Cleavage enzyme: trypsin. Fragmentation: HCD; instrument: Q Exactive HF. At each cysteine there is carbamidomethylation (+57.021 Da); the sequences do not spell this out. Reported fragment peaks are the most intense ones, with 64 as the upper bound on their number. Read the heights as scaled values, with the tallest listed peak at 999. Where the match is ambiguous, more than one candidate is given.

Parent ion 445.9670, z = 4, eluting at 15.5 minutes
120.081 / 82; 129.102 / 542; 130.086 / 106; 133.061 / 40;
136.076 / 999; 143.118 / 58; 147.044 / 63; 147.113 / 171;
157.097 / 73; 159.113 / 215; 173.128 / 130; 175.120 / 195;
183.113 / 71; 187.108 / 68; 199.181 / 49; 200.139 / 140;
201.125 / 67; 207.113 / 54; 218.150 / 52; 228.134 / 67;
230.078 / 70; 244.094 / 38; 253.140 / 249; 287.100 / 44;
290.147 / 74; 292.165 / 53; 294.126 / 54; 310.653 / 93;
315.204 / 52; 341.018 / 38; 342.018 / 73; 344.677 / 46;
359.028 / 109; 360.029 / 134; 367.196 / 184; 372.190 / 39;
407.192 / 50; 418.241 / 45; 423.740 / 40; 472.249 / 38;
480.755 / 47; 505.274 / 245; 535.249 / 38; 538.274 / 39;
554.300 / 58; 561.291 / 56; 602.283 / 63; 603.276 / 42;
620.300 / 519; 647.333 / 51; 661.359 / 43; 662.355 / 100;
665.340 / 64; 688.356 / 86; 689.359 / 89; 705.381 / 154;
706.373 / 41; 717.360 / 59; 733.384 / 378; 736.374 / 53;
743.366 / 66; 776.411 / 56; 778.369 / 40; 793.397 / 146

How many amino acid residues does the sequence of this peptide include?
15 amino acid residues.

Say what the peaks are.
* 175.12 = y1
* 290.15 = y2
* 418.24 = y3
* 505.27 = y4
* 253.14 = y4^2
* 620.30 = y5
* 310.65 = y5^2
* 733.38 = y6
* 367.20 = y6^2
* 423.74 = y7^2
* 480.76 = y8^2
* 538.27 = y9^2
* 292.17 = b2
* 407.19 = b3
* 535.25 = b4
* 602.28 = y5-18
* 603.28 = y5-17
* 472.25 = y8-17^2
* 200.14 = int NI-28
* 228.13 = int NI
* 230.08 = int DN
* 244.09 = int DQ
* 287.10 = int NGD
* 372.19 = int KDQ
* 136.08 = imm. Y

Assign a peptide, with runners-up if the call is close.
YKDQNGDNIIDSKDR
Match confidence: 0.99

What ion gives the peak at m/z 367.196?
It is y6^2 at m/z 367.196: the last 6 residues (IDSKDR), charge 2+.

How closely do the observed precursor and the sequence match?
From the calculated m/z, 445.9670, an error of +0.1 ppm follows.

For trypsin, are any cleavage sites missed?
The missed-cleavage count is 2, with no cut after K2 and K13.